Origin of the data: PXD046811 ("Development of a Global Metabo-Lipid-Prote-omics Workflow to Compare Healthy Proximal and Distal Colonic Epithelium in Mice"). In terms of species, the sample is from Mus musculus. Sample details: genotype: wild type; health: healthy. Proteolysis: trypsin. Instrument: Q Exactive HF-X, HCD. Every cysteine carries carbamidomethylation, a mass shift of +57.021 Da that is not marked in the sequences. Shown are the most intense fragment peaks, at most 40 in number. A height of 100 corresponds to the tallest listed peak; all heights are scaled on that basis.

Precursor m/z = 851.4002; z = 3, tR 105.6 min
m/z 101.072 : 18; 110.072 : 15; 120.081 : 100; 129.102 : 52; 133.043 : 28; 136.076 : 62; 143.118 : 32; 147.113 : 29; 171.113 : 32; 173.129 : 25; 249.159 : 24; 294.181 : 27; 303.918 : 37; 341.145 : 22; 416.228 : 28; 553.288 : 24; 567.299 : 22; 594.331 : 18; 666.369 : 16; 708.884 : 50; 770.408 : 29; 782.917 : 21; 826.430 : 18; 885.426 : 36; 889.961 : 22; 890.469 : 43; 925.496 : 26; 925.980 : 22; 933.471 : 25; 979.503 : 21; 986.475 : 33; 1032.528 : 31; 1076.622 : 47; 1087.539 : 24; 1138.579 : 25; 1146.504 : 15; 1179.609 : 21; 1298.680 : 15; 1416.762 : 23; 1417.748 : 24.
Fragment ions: 101.072 [immonium Q], 120.081 [immonium F], 129.102 [y1-18], 133.043 [immonium C(cam)], 143.118 [a2], 147.113 [y1], 171.113 [b2], 294.181 [y2], 567.299 [y4], 885.426 [y7], 925.496 [b9-18], 986.475 [y8], 1146.504 [y9]
Potential peptides: {"AVLTSQETLFGGSDCTGNFCLFK": "90%"}
Chemical formula: C111H170N28O37S2
Mass error: +2.5 ppm
Backbone bonds with an ion: 7 of 22
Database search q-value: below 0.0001
Protein match: Serotransferrin (Tf, Q921I1)
Position in protein: 619-641
Protein's organism: Mus musculus
Precursor neutral mass: 2551.179 Da
Probable second peptide in the scan: KEEVGGAVYVFMNQAGASFPDQPSLLLHGPSR (4+), giving 416.228 [y4], 553.288 [y5], 666.369 [y6], 770.408 [b8], 933.471 [b9], 1076.622 [y10], 1179.609 [b11], 1416.762 [y13]